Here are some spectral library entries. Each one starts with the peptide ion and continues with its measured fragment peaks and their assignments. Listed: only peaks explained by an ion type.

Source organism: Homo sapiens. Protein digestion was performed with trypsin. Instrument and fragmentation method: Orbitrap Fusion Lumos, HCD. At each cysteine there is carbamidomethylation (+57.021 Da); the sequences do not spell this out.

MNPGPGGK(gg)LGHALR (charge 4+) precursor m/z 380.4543
155.081 275 internal PG
175.119 362 y1
212.102 203 internal NP
229.064 189 b2-NH3
246.090 240 b2
248.653 278 y4 2+
277.164 186 y5 2+
288.202 202 y2
333.707 162 y6 2+
359.240 466 y3
373.884 332 y10 3+
454.239 139 internal PGGK(gg)
454.775 281 y7 2+
483.288 230 y8 2+
496.301 290 y4
511.797 380 y9 2+
553.321 999 y5
560.323 559 y10 2+
588.834 367 y11 2+
666.404 664 y6
908.539 114 y7
965.561 195 y8
1022.586 360 y9
Certainty: very strong